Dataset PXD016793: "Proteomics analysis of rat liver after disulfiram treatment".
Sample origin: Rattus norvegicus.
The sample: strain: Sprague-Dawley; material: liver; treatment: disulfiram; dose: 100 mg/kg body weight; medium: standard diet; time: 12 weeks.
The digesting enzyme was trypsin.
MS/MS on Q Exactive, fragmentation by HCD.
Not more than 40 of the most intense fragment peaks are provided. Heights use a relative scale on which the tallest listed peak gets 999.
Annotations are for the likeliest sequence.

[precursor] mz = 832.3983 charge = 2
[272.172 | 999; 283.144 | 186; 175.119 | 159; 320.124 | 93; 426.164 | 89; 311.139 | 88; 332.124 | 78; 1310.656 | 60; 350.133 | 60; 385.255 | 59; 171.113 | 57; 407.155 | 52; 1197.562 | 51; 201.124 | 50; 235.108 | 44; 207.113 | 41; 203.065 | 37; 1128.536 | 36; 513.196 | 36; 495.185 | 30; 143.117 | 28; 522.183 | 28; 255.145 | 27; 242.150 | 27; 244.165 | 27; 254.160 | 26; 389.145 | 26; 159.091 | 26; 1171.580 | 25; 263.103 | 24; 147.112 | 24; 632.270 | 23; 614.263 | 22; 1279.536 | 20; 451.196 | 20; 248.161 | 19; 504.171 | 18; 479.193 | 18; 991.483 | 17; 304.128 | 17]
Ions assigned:
175.119  y1 +R
272.172  y2 +P
385.255  y3 +L
171.113  b2 +VA
242.150  b3 +A
991.483  b9
1128.536  b10 +H
1279.536  b11 +C(+47.98)
254.160  y2-H2O
255.145  y2-NH3
143.117  a2
203.065  internal SD
389.145  internal SDW
159.091  imm. W
Match: VAASDWTFLHC(+47.98)LPR
Reliability: 90%
Precursor mass error: -0.2 ppm; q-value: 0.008; Protein match: Ornithine transcarbamylase, mitochondrial (Otc, P00481); Observed mass: 1662.782 Da